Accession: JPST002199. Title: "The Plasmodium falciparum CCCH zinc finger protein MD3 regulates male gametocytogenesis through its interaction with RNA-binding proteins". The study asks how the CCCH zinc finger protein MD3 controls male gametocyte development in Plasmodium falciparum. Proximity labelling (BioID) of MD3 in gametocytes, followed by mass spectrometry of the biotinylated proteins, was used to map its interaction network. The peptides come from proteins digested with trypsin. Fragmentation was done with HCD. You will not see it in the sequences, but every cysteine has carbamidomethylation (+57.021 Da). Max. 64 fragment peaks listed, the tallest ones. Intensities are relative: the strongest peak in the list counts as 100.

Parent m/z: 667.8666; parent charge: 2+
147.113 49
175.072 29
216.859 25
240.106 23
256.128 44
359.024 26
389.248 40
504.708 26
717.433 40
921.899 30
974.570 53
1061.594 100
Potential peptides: {"SSVSGSINTINKK": "99%"}
Formula: C55H99N17O21 | Calculated monoisotopic mass: 1333.7201 Da | Bond coverage: 6 of 12 | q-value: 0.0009 | Order not fixed by the main ion series: G5-I7, N8-I10, N11-K12
Ions assigned: 147.11 y(1), 389.25 y(3), 717.43 y(6), 974.57 y(9), 1061.59 y(10), 175.07 b(2), 256.13 b(3)-H2O